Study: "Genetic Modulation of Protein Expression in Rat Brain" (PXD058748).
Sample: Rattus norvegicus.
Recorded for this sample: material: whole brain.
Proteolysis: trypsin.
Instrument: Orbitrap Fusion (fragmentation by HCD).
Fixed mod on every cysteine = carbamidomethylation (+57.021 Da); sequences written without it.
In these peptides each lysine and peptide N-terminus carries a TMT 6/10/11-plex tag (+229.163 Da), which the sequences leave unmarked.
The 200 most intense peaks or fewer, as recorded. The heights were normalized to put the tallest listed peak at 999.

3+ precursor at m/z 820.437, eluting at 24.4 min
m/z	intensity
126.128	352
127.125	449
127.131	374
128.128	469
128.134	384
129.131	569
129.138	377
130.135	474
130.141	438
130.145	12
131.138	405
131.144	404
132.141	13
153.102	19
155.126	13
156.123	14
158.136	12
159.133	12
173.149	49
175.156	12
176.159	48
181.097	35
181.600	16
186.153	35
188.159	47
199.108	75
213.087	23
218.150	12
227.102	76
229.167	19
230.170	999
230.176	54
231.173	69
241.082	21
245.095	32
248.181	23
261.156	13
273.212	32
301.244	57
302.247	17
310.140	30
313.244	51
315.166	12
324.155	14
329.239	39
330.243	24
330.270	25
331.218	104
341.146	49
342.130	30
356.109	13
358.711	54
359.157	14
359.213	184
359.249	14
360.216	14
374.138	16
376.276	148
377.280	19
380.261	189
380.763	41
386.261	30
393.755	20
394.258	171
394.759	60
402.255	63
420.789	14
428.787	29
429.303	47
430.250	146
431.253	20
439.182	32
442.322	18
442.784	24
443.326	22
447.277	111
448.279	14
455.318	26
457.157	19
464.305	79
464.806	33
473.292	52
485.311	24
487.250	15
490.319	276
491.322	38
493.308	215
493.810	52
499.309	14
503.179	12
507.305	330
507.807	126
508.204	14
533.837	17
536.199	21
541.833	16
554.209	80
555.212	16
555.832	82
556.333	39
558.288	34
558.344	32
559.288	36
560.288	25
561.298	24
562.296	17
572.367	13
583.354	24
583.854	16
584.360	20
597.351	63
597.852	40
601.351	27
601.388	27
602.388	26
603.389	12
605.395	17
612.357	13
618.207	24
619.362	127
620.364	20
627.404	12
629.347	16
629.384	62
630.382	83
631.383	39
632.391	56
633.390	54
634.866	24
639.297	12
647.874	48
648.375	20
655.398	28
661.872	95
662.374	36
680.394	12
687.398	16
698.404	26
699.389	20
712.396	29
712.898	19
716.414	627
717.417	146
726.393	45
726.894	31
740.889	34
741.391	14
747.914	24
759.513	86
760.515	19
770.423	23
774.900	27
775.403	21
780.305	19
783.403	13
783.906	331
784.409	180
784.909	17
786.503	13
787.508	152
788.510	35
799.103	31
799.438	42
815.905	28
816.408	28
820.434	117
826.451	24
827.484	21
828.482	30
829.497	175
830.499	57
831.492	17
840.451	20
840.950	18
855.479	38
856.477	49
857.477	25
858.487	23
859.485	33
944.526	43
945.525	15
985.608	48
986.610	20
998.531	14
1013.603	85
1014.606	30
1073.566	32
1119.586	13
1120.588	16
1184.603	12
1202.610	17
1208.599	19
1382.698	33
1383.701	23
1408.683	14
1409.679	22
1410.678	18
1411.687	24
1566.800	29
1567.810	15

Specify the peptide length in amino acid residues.
Its length is 15 residues.

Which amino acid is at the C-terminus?
K (lysine).

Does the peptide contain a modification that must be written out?
Modified: yes (oxidation on M7).

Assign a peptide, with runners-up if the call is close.
EAKPEPM[+15.9949]EEDLPENK
Reliability: near certain

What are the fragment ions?
376.276 is y1 +K, 490.319 is y2 +N, 619.362 is y3 +E, 716.414 is y4 +P, 358.711 is y4^2+, 829.497 is y5 +L, 944.526 is y6 +D, 1073.566 is y7 +E, 1202.610 is y8 +E, 359.213 is b1 +E, 430.250 is b2 +A, 787.508 is b3 +K, 394.258 is b3^2+, 442.784 is b4^2+ +P, 1013.603 is b5 +E, 507.305 is b5^2+, 555.832 is b6^2+ +P, 629.347 is b7^2+ +M[+15.9949], 815.905 is b10^2+ +EED, 359.249 is y1-NH3, 473.292 is y2-NH3, 601.351 is y3-H2O, 698.404 is y4-H2O, 699.389 is y4-NH3, 1184.603 is y8-H2O, 1382.698 is y10-CH4SO, 1566.800 is b10-CH4SO, 331.218 is a1, 402.255 is a2, 759.513 is a3, 985.608 is a5, 799.103 is p-CH4SO^3+, 820.434 is p^3+, 199.108 is int PE-CO, 227.102 is int PE, 245.095 is int PM[+15.9949], 324.155 is int PEP, 341.146 is int PEN, 374.138 is int EPM[+15.9949], 429.303 is int AK, 455.318 is int KP, 503.179 is int EPM[+15.9949]E, 584.360 is int KPE, 618.207 is int PM[+15.9949]EED, 655.398 is int AKPE, 230.170 is tag ion, 126.128 is reporter ion, 127.125 is reporter ion, 127.131 is reporter ion, 128.128 is reporter ion, 128.134 is reporter ion, 129.131 is reporter ion, 129.138 is reporter ion, 130.135 is reporter ion, 130.141 is reporter ion, 130.145 is reporter ion, 131.138 is reporter ion, 131.144 is reporter ion, 132.141 is reporter ion isotope, 231.173 is tag ion isotope, 360.216 is b1 isotope, 377.280 is y1 isotope, 394.759 is b3^2+ isotope, 431.253 is b2 isotope, 491.322 is y2 isotope, 507.807 is b5^2+ isotope, 556.333 is b6^2+ isotope, 620.364 is y3 isotope, 717.417 is y4 isotope, 760.515 is a3 isotope, 788.510 is b3 isotope, 799.438 is p-CH4SO^3+ isotope, 816.408 is b10^2+ isotope, 830.499 is y5 isotope, 945.525 is y6 isotope, 986.610 is a5 isotope, 1014.606 is b5 isotope, 1383.701 is y10-CH4SO isotope, 1567.810 is b10-CH4SO isotope

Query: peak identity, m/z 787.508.
Peak m/z 787.508 -> b3: the first 3 residues (EAK), charge 1+.

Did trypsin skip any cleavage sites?
No missed sites.

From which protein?
Stress-induced-phosphoprotein 1 (Stip1, O35814), residues 208 to 222.